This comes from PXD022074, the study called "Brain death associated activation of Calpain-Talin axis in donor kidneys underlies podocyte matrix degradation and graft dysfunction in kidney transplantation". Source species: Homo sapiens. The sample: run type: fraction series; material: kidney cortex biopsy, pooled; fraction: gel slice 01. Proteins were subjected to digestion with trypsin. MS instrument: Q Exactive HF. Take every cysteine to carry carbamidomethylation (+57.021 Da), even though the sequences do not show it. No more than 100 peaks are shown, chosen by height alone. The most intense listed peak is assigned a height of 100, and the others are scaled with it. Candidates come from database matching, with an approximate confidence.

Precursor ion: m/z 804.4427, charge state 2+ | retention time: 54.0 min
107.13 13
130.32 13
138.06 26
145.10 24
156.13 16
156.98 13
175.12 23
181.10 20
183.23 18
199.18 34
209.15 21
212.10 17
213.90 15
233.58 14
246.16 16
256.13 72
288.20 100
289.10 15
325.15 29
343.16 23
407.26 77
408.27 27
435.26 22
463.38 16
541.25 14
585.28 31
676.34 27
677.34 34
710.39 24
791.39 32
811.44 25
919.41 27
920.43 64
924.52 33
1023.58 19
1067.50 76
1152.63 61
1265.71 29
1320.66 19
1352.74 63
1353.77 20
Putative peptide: (+26)-TQSIEVLTLHGDIR - 65%; else another sequence or form - 35%
Explained peaks: 288.20 y2+, 256.13 b2+, 1352.74 y12+, 1152.63 y10+, 924.52 y8+, 585.28 b5+, 325.15 b3-H2O+, 1265.71 y11+, 811.44 y7+, 710.39 y6+, 343.16 b3+, 175.12 y1+, 1023.58 y9+, 1320.66 b12+